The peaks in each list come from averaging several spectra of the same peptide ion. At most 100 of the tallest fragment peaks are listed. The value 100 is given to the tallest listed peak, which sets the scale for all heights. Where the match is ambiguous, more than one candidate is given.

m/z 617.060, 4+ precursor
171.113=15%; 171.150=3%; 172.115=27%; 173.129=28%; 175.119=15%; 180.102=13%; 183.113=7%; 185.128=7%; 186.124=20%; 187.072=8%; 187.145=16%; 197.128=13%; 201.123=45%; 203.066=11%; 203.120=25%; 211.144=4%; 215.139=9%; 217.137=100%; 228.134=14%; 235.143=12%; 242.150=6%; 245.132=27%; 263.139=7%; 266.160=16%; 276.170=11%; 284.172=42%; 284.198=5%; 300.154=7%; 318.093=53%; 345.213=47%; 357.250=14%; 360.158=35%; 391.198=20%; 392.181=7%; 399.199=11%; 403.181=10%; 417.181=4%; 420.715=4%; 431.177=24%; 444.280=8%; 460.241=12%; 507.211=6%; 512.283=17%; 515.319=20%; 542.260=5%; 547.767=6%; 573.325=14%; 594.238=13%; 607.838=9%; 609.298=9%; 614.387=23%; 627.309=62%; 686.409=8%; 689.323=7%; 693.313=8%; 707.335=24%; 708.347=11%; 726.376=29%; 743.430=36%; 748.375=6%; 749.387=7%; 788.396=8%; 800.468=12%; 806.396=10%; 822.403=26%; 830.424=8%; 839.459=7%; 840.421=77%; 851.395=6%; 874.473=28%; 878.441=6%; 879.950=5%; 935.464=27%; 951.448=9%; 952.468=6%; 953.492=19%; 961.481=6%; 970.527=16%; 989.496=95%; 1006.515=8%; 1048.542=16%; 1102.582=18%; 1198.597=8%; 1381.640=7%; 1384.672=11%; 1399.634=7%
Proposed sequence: ISDDLYVFKDASGTINVDIDHK
Confidence in the match: confident
Modified residues: none | Formula: C109H169N27O38 | Calculated monoisotopic mass: 2464.2122 Da | Source protein: Protein YgiW (ygiW, P0ADU5) | Protein positions: 71-92 | Species: Escherichia coli
Peak labels: y2 284.172; y3 399.199; y4 512.283; y5 627.309; y6 726.376; y7 840.421; y7 2+ 420.715; y11 1198.597; y13 1384.672; y15 2+ 830.424; y16 2+ 879.950; y17 2+ 961.481; b2 201.123; b4 431.177; b7 806.396; y2-H2O 266.160; y5-H2O 609.298; y7-H2O 822.403; b2-H2O 183.113; a2 173.129; a4 403.181; int(SDD) 318.093; int(FKD) 391.198; int(DLY) 392.181; int(DDLY) 507.211

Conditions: The sample was sourced from Escherichia coli. Fragmentation mode: HCD.